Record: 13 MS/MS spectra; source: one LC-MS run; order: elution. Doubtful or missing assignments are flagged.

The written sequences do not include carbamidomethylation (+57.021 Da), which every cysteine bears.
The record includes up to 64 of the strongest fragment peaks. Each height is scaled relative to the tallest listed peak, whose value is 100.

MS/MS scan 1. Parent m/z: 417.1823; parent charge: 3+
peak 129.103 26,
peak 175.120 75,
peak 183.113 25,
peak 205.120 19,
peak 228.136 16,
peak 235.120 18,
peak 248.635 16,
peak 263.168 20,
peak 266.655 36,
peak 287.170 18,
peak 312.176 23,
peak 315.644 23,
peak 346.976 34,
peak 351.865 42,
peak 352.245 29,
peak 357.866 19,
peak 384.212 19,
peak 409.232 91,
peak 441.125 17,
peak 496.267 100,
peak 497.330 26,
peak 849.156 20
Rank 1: LNSS[Phospho]NSASPHR, 0.35; else LNSSNS[Phospho]ASPHR, 0.35; else LNS[Phospho]SNSASPHR, 0.25
The site of the modification is ambiguous.
Ions assigned (top candidate): 496.27 is y4+ | 409.23 is y3+ | 175.12 is y1+ | 312.18 is y2+ | 205.12 is y3++ | 287.17 is a3+ | 235.12 is int(PH) | 248.64 is y4++ | 228.14 is b2+

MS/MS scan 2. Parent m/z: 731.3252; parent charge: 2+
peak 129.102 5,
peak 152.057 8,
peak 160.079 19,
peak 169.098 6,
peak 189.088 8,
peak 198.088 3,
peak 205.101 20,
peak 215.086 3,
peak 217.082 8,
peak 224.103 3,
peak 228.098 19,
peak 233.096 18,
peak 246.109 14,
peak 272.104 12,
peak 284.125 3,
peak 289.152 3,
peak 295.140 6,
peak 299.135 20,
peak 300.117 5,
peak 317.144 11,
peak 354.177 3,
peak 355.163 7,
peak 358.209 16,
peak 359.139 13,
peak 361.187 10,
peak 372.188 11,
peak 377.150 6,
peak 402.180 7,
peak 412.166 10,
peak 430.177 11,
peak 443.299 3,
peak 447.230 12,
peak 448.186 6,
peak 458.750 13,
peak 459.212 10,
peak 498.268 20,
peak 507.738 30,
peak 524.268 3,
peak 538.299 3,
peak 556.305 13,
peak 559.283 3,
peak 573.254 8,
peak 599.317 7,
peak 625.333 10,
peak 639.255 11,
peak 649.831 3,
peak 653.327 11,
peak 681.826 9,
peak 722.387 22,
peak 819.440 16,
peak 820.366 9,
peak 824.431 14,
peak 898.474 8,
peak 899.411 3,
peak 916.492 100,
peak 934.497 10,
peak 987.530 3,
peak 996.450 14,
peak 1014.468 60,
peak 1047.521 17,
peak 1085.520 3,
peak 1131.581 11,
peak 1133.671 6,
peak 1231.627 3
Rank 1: MTGSAPPPS[Phospho]PTPNK, 0.95
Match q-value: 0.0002
Residues whose order the peaks leave open: M1-T2, G3-S4, P8-S9, P10-T11, P12-K14
Ions assigned: 916.49 is y9-H3PO4+ | 1014.47 is y9+ | 507.74 is y9++ | 722.39 is y7-H3PO4+ | 205.10 is a2+ | 228.10 is int(TGS-H2O) | 233.10 is b2+ | 358.21 is y3+ | 819.44 is y8-H3PO4+ | 996.45 is y9-H2O+ | 246.11 is int(TGS) | 556.31 is y5+ | 359.14 is b4-H2O+ | 458.75 is y9-H3PO4++ | 272.10 is b3-H2O+ | 430.18 is b5-H2O+ | 1131.58 is y12-H3PO4+ | 317.14 is int(TGSA) | 625.33 is y6-H3PO4+ | 459.21 is y8++ | 820.37 is y7+ | 169.10 is int(AP) | 377.15 is b4+ | 448.19 is b5+ | 129.10 is y1-H2O+ | 215.09 is b2-H2O+ | 538.30 is y5-H2O+ | 899.41 is y8-H2O+ | 987.53 is y10-H3PO4+

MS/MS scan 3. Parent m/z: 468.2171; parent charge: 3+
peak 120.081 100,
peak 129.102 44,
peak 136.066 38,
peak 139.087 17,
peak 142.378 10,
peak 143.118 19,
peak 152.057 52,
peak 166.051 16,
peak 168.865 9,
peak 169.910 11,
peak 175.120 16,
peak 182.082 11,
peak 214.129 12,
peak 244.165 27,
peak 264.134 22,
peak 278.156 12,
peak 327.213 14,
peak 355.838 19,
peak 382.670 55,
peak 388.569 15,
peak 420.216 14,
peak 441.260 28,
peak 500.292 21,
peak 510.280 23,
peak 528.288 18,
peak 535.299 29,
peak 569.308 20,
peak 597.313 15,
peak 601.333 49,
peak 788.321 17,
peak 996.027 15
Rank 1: RGLNSSFETS[Phospho]PK, 0.80; else RGLNSSFET[Phospho]SPK, 0.15
The site of the modification is ambiguous.
Ions assigned (top candidate): 120.08 is immonium F | 129.10 is y1-H2O+ | 441.26 is b4+ | 244.17 is y2+ | 510.28 is b5-H2O+ | 500.29 is a5+ | 528.29 is b5+ | 788.32 is y6+ | 597.31 is b6-H2O+ | 327.21 is b3+ | 214.13 is b2+

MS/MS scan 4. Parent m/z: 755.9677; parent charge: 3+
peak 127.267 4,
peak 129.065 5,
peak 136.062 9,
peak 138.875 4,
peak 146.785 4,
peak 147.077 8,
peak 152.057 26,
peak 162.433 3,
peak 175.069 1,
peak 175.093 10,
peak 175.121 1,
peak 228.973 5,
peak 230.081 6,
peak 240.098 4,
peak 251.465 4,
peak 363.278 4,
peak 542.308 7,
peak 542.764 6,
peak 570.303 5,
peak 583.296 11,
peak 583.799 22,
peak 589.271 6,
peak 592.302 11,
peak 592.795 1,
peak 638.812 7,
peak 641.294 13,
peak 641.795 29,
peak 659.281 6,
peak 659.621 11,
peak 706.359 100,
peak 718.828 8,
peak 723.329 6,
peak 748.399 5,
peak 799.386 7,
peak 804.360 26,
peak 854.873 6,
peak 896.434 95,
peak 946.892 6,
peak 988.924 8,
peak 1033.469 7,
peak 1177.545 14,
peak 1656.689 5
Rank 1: SSTS[Phospho]DTGNCVSGHPTMTQYR, 0.60; else SST[Phospho]SDTGNCVSGHPTMTQYR, 0.20; else S[Phospho]STSDTGNCVSGHPTMTQYR, 0.10; else SS[Phospho]TSDTGNCVSGHPTMTQYR, 0.05
The site of the modification is ambiguous.
Ions assigned (top candidate): 896.43 is y7+ | 804.36 is y14++ | 1177.55 is y10+ | 147.08 is a2+ | 718.83 is y12++ | 638.81 is y11++ | 1033.47 is y8+ | 799.39 is y6+ | 589.27 is y10++ | 854.87 is y15++ | 946.89 is y17-H3PO4++ | 175.07 is b2+ | 175.12 is y1+

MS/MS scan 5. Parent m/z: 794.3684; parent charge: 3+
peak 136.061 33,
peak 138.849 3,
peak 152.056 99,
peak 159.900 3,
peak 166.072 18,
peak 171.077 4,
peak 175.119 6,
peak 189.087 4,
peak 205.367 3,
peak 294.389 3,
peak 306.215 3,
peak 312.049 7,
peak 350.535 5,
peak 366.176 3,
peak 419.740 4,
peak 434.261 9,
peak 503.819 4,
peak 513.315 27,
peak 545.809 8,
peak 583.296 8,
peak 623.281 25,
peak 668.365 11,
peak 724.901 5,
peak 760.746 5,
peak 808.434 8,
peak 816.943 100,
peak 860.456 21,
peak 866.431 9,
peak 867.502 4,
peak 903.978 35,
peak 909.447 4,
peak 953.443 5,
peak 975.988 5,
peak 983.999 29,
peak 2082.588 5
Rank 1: TSQCSSPSLSASPGS[Phospho]PTRPQIR, 0.95
Residues whose order the peaks leave open: T1-S2, Q3-S5, S6-S15, P16-R18, P19-I21
Ions assigned: 816.94 is y16-H3PO4++ | 903.98 is y18-H3PO4++ | 984.00 is y19-H3PO4++ | 513.32 is y4+ | 860.46 is y17-H3PO4++ | 668.37 is y13-H3PO4++ | 434.26 is y7++ | 545.81 is y10-H3PO4++ | 175.12 is y1+ | 724.90 is y14-H3PO4++ | 909.45 is y17++ | 189.09 is b2+ | 171.08 is b2-H2O+

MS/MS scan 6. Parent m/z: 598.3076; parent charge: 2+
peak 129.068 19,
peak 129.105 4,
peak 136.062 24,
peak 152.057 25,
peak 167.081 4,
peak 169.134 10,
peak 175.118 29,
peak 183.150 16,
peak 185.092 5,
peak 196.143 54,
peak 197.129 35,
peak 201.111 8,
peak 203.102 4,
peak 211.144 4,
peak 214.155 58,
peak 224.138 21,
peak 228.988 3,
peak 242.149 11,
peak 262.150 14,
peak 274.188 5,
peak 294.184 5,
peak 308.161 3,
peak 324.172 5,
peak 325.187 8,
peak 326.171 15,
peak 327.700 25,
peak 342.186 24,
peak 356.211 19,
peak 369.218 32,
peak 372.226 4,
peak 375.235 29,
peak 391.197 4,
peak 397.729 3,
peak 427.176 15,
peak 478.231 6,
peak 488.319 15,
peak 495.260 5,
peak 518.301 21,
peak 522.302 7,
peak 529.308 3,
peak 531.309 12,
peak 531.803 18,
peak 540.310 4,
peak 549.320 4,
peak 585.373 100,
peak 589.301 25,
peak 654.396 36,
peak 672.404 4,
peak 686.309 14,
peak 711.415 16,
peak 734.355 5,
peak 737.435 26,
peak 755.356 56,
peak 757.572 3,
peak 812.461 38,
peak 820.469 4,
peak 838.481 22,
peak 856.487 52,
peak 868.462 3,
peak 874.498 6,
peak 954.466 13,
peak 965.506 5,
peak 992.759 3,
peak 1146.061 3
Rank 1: QITTS[Phospho]PITVR, 0.98
Residues whose order the peaks leave open: Q1-I2, T3-S5
Ions assigned: 585.37 is y5+ | 214.16 is a2+ | 856.49 is y8-H3PO4+ | 654.40 is y6-H3PO4+ | 175.12 is y1+ | 375.24 is y3+ | 589.30 is precursor-H2O++ | 327.70 is y6-H3PO4++ | 224.14 is b2-H2O+ | 183.15 is int(PI-CO) | 488.32 is y4+ | 326.17 is b3-NH3+ | 954.47 is y8+ | 242.15 is b2+ | 325.19 is b3-H2O+ | 185.09 is int(TT-H2O) | 734.36 is y6-H2O+ | 274.19 is y2+ | 203.10 is int(TT) | 211.14 is int(PI) | 549.32 is precursor-H3PO4++

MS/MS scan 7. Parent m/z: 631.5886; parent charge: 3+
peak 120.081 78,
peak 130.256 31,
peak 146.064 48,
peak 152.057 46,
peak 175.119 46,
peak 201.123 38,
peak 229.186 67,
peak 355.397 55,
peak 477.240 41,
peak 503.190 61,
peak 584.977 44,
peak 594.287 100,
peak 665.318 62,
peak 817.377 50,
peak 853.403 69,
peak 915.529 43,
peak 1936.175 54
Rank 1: [Acetyl]-MNNTAAS[Phospho]PMSTATSSSGR, 0.90
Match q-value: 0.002
Residues whose order the peaks leave open: M1-T4, A5-M9, S10-T11, T13-G17
Ions assigned: 594.29 is y6+ | 853.40 is y9+ | 665.32 is y7+ | 503.19 is b4+ | 146.06 is a1+ | 175.12 is y1+

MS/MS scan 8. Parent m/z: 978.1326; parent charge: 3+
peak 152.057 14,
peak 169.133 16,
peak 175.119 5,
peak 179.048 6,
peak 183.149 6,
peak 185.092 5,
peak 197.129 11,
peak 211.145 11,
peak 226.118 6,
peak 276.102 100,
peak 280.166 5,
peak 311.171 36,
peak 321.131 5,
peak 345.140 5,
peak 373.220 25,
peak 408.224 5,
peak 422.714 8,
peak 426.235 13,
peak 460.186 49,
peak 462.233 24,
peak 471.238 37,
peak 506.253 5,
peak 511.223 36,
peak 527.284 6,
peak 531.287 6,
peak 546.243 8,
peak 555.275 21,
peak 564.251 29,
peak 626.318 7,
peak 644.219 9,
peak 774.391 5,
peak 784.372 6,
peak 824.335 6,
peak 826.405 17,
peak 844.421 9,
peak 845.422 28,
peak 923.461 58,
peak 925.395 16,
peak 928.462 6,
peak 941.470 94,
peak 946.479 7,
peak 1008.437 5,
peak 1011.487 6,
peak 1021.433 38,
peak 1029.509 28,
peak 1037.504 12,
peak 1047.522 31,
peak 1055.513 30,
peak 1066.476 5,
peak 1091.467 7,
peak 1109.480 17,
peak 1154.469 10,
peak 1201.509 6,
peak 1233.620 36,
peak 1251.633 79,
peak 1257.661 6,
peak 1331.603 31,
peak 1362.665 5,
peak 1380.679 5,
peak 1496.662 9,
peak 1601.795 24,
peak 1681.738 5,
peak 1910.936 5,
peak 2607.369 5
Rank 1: HGGSPQPLATTPLSQEPVNPPS[Phospho]EASPTR, 0.65; else HGGSPQPLATTPLSQEPVNPPSEAS[Phospho]PTR, 0.25; else HGGSPQPLATTPLS[Phospho]QEPVNPPSEASPTR, 0.05
The site of the modification is ambiguous.
Ions assigned (top candidate): 923.46 is y9-H3PO4+ | 1021.43 is y9+ | 511.22 is y9++ | 1233.62 is y12-H3PO4+ | 311.17 is int(PVN) | 1331.60 is y12+ | 1047.52 is b11+ | 564.25 is b6+ | 1029.51 is b11-H2O+ | 845.42 is b9+ | 373.22 is y3+ | 1601.80 is b16+ | 462.23 is y9-H3PO4++ | 555.28 is int(PLSQE) | 826.41 is y8-H3PO4+ | 169.13 is int(PV-CO) | 426.24 is int(PLSQ) | 1037.50 is y10-H3PO4+ | 211.15 is int(PL) | 197.13 is int(PV) | 546.24 is b6-H2O+ | 946.48 is b10+ | 531.29 is y5+ | 183.15 is int(PL-CO) | 928.46 is b10-H2O+ | 1257.66 is b13+ | 226.12 is int(PQ) | 774.39 is b8+ | 175.12 is y1+ | 345.14 is int(SQE) | 408.22 is int(PVNP) | 321.13 is b4-H2O+ | 1362.67 is y13-H3PO4+ | 185.09 is int(SP)

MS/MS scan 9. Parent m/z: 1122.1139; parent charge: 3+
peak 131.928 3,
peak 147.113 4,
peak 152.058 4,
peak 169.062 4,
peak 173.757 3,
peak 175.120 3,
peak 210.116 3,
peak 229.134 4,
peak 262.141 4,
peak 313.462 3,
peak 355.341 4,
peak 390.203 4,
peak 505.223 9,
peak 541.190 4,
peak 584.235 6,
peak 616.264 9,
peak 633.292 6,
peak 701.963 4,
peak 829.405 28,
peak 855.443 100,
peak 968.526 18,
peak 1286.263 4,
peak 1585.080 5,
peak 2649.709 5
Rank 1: EGETQGVAFEHES[Phospho]PADFQNSQS[Phospho]PVQDQDK, 0.30; else EGET[Phospho]QGVAFEHESPADFQNSQS[Phospho]PVQDQDK, 0.05; else EGETQGVAFEHESPADFQNS[Phospho]QS[Phospho]PVQDQDK, 0.05; else EGETQGVAFEHES[Phospho]PADFQNS[Phospho]QSPVQDQDK, 0.05; else other, 0.55
The site of the modification is ambiguous.
Ions assigned (top candidate): 829.41 is y7+ | 616.26 is y5-NH3+ | 505.22 is y4+ | 584.24 is b6-H2O+ | 633.29 is y5+ | 390.20 is y3+ | 169.06 is b2-H2O+ | 262.14 is y2+ | 147.11 is y1+

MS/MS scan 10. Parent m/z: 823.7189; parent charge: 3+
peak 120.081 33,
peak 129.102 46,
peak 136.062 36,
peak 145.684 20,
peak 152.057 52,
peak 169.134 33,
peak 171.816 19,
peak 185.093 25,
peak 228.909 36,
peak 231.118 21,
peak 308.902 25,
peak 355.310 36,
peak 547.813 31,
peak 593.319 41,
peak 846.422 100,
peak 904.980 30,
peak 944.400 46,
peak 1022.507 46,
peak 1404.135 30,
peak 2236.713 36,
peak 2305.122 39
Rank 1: KSTGSVDYLALDFQPSS[Phospho]PSPHR, 0.55; else other, 0.45
Ions assigned: 846.42 is y8-H3PO4+ | 944.40 is y8+ | 1022.51 is b10+ | 593.32 is y5+ | 120.08 is immonium F | 231.12 is b5++

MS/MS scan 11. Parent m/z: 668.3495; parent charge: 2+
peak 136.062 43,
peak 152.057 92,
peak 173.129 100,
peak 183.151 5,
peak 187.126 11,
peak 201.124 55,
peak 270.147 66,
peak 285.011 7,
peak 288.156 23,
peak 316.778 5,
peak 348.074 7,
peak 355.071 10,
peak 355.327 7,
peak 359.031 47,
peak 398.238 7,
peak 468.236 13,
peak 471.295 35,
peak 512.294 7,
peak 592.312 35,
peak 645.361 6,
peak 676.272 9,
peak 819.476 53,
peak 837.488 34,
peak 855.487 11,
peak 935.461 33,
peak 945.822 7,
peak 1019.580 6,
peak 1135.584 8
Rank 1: TVSLPLSS[Phospho]PNIK, 0.70; else TVSLPLS[Phospho]SPNIK, 0.20
The site of the modification is ambiguous.
Ions assigned (top candidate): 173.13 is a2+ | 270.15 is b3-H2O+ | 201.12 is b2+ | 471.30 is y4+ | 837.49 is y8-H3PO4+ | 935.46 is y8+ | 288.16 is b3+ | 468.24 is y8++ | 676.27 is int(PLSS[Phospho]PN) | 1135.58 is y10+

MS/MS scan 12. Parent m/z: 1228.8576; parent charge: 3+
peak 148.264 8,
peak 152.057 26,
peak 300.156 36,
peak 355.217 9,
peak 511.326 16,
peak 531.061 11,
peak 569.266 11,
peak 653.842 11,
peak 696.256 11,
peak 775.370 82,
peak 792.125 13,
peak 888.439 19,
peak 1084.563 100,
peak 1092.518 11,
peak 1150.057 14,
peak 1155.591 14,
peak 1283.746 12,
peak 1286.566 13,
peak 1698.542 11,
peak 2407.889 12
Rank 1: LADLEEESESWDNS[Phospho]EAEEEEKAPVLPESTEGR, 0.20; else LADLEEESES[Phospho]WDNSEAEEEEKAPVLPESTEGR, 0.20; else LADLEEES[Phospho]ESWDNSEAEEEEKAPVLPESTEGR, 0.20; else other, 0.40
The site of the modification is ambiguous.
Ions assigned (top candidate): 1084.56 is y10+ | 775.37 is y7+ | 300.16 is b3+ | 888.44 is y8+ | 1155.59 is y11+

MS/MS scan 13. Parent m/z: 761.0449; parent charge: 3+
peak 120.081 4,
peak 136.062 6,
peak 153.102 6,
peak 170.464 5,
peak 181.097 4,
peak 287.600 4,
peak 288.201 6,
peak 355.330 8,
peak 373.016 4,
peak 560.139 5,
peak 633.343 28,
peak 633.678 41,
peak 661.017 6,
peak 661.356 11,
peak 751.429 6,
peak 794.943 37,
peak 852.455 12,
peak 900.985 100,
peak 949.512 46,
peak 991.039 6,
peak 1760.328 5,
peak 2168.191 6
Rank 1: TTT[Phospho]PPDSGVLFEGLGISTRPR, 0.70; else T[Phospho]TTPPDSGVLFEGLGISTRPR, 0.10; else TT[Phospho]TPPDSGVLFEGLGISTRPR, 0.10
The site of the modification is ambiguous.
Ions assigned (top candidate): 900.99 is y17++ | 949.51 is y18++ | 633.68 is y18+++ M+1 | 794.94 is y15++ | 633.34 is y18+++ | 852.46 is y16++ | 751.43 is y14++ | 120.08 is immonium F

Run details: Material from Homo sapiens was analysed. The sample: strain: Nalm-6; material: leukaemia cells isolated from co-culture; health: acute lymphoblastic leukaemia; medium: RPMI 1640 with 10% FBS; extract: phosphopeptides (TiO2 enrichment). Enzyme: trypsin. Acquired on Q Exactive.